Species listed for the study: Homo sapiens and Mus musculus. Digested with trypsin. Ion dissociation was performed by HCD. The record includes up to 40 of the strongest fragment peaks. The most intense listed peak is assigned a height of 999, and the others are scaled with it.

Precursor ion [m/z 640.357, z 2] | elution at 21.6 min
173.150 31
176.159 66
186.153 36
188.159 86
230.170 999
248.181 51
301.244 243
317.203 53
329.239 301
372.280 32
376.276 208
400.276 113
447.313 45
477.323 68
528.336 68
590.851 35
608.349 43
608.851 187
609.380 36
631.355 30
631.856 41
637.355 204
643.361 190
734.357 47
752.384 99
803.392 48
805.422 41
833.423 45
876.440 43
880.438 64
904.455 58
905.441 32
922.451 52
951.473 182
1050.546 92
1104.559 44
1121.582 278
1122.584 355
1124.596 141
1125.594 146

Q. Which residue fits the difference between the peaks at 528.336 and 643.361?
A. Between the peaks lies a gap of 115.025, matching aspartate (D), for which the residue mass is 115.027.

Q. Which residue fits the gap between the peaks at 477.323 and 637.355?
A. Taking the difference yields 160.032, in agreement with cysteine (C) with carbamidomethylation, residue mass 160.031.

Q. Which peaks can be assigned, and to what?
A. tag ion = 230.17; a1 = 301.24; b1 = 329.24; a2 = 372.28; y1 = 376.28; b2 = 400.28; y2 = 477.32; b3 = 528.34; precursor-H2O++ = 631.36; precursor-H2O++ M+1 = 631.86; y3 = 637.36; b4 = 643.36; y4 = 752.38; b5 = 803.39; y5 = 880.44; y6 = 951.47

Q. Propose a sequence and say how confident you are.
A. [TMT6plex]-VAQDC[Carbamidomethyl]TK[TMT6plex], very strong

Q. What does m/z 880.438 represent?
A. Ion: y5. m/z: 880.438. Corresponds to the last 5 residues (QDCTK), charge 1+.